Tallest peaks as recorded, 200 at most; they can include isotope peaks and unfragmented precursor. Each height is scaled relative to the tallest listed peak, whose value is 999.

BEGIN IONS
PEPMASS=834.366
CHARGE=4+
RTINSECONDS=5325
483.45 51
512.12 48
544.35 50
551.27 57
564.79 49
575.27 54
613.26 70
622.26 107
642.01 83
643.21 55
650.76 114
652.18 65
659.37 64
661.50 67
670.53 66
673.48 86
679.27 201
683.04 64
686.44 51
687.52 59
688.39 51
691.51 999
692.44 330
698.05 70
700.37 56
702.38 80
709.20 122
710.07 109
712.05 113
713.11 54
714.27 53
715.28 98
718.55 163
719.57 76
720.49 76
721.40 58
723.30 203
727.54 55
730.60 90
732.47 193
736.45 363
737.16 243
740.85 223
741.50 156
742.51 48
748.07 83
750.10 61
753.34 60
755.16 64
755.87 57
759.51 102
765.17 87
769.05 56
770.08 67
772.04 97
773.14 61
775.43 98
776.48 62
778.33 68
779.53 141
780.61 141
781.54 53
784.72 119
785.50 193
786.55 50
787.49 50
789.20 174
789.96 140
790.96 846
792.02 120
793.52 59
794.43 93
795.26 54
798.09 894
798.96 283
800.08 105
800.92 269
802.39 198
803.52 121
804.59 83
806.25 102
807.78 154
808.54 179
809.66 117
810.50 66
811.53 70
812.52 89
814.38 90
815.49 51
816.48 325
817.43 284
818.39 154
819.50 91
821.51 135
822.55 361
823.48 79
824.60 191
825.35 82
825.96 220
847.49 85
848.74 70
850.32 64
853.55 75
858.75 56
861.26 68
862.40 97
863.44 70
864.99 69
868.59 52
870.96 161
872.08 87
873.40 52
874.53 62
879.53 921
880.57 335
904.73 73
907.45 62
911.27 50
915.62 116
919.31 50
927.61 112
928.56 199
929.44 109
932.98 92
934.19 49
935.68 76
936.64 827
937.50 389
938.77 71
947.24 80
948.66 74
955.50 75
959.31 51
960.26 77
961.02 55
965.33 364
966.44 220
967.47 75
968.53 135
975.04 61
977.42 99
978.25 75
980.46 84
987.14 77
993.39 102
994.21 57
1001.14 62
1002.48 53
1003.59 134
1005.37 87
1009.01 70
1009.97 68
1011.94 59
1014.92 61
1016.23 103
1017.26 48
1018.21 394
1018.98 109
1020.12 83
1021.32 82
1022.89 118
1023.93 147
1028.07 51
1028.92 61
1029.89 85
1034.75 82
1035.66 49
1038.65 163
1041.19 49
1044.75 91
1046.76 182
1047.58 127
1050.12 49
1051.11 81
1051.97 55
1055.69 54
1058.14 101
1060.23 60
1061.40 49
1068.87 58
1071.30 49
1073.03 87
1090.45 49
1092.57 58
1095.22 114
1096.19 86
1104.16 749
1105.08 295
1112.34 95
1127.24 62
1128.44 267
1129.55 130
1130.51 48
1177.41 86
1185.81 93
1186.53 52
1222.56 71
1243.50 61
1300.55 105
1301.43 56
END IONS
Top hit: YSQKDDLDYN[Deamidated]GYNYNVPLQM[Oxidation]YDNNSKR
P(correct): 0.80
Lower-ranked matches: -
Explained peaks: 622.26 -> b5 or b10^2, 691.51 -> y11^2, 736.45 -> y18^3, 737.16 -> b6, 790.96 -> y19^3, 798.09 -> y13^2, 850.32 -> b7, 879.53 -> y14^2, 936.64 -> y15^2, 965.33 -> b8, 966.44 -> b8+i, 977.42 -> b16^2, 1018.21 -> y16^2, 1104.16 -> y18^2, 1128.44 -> b9, 1129.55 -> b9+i, 1300.55 -> b11, 1301.43 -> b11+i

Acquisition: The biological source of the sample is Magallana gigas. Experimental condition: material: gill mitochondria; extract: phosphoprotein-enriched mitochondrial proteins. The digestion used trypsin. Fragment ions were generated by CID. The fragment scans are low resolution (about ±0.5 m/z).